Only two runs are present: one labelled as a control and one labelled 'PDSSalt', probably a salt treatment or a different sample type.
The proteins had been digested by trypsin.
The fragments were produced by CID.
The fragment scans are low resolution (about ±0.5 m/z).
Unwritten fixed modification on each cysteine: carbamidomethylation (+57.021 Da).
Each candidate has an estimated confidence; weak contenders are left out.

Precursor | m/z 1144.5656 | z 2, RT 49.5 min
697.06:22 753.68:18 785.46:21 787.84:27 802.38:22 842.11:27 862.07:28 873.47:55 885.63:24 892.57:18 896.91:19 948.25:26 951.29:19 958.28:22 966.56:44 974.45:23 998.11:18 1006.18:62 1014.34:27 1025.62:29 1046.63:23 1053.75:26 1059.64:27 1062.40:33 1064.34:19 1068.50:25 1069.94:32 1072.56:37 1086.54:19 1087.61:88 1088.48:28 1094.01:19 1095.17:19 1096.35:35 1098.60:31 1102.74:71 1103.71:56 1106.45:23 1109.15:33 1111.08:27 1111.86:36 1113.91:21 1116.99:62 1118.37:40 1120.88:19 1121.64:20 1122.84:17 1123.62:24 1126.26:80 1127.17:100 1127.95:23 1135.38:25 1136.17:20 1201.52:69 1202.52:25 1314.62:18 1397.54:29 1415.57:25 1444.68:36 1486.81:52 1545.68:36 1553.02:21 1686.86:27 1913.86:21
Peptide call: YNAGLSHTNQDLTASLNLNNK
Est. probability: 0.99
Theoretical neutral mass: 2287.1193 Da
Precursor error: -1.2 ppm
Matched intensity: 36%
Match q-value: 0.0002
Precursor neutral mass: 2287.117 Da
Peak annotations:
802.38: y7
873.47: y8
974.45: y9
1087.61: y10
1444.68: y13
1545.68: y14
842.11: y15++
885.63: y16++
1006.18: y19++
958.28: b9
1086.54: b10
1201.52: b11
1314.62: b12
1415.57: b13
1486.81: b14
1686.86: b16
1913.86: b18
785.46: y7-NH3
1068.50: b10-H2O
1135.38: parent-H2O++
1088.48: y10 iso1
1202.52: b11 iso1